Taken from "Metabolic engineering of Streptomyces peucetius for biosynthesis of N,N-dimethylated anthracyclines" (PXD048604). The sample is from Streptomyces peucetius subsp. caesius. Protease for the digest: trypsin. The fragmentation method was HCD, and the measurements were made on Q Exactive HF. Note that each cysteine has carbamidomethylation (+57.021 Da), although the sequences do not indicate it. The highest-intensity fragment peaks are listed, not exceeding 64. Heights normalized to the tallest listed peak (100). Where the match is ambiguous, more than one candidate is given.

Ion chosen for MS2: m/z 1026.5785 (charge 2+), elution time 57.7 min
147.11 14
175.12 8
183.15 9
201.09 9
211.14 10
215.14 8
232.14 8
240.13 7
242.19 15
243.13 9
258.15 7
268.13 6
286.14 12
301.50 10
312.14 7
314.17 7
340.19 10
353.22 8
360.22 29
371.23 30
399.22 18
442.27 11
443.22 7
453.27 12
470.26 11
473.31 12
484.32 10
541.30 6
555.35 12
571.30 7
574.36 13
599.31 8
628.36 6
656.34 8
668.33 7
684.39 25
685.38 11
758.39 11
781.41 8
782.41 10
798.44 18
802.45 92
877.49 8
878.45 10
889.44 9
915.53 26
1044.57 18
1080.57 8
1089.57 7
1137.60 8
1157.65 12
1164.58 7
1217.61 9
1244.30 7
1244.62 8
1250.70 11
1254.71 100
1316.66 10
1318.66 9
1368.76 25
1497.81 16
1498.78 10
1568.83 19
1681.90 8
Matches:
#1 LKELAENPIELPMTIGGVK, almost certain
Elemental formula: C92H158N22O28S; Precursor error: +4.3 ppm; Intensity explained: 72%; Bond coverage: 14 of 18; Protein: L-glutamate gamma-semialdehyde dehydrogenase (pruA, A0ABY6IC57); Protein positions: 32-50; Organism: Streptomyces peucetius; Stretches of unproven order: L1-K2, P12-M13, G16-V18
Ions assigned: 147.11 -> y1; 360.22 -> y4; 473.31 -> y5; 574.36 -> y6; 802.45 -> y8; 915.53 -> y9; 1044.57 -> y10; 1157.65 -> y11; 1254.71 -> y12; 1368.76 -> y13; 1497.81 -> y14; 1568.83 -> y15; 1681.90 -> y16; 242.19 -> b2; 371.23 -> b3; 484.32 -> b4; 555.35 -> b5; 684.39 -> b6; 798.44 -> b7; 1250.70 -> b11; 353.22 -> b3-H2O; 781.41 -> b7-NH3; 877.49 -> b8-H2O; 878.45 -> b8-NH3; 183.15 -> int PI-CO; 201.09 -> int AE; 211.14 -> int PI; 215.14 -> int TI; 240.13 -> int KE-H2O; 243.13 -> int EL; 258.15 -> int KE; 314.17 -> int ELA; 340.19 -> int PIE; 442.27 -> int KELA; 453.27 -> int PIEL